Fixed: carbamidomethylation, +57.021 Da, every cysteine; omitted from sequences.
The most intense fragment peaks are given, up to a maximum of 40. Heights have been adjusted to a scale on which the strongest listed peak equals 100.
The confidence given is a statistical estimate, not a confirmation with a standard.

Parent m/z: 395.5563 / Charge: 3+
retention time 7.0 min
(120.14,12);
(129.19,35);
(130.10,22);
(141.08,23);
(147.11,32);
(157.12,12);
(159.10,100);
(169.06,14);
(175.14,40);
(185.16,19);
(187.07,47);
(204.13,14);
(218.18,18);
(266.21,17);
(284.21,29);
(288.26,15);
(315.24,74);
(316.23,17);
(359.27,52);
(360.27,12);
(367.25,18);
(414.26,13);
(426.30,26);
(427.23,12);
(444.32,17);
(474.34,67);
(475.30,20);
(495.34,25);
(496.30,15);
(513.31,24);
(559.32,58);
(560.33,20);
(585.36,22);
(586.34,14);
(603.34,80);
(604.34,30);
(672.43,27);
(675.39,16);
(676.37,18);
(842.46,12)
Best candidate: KTPSVIDEPAK
Estimated probability: 99%
Mods: none; Matched intensity: 32%; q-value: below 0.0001; Protein match: A-type ATP synthase subunit I (Nmar_1693, A9A2R2); Location: 104-114; Protein's organism: Nitrosopumilus maritimus; Precursor neutral mass: 1183.647 Da; Residues whose order the peaks leave open: K1-S4
Assigned peaks:
129.19 → y(1)-H2O
147.11 → y(1)
218.18 → y(2)
315.24 → y(3)
414.26 → b(4)
426.30 → y(4)-H2O
444.32 → y(4)
495.34 → b(5)-H2O
513.31 → b(5)
559.32 → y(5)
560.33 → y(5) M+1
672.43 → y(6)

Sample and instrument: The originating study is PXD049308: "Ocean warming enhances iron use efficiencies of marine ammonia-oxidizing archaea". The specimen is from Nitrosopumilus maritimus SCM1. The sample: strain: SCM1; material: whole cells; medium: trace metal clean medium with 1 mM ammonia. The peptides come from proteins digested with trypsin. What were the spectra measured on? Orbitrap Fusion. The fragment scans are low resolution (about ±0.5 m/z).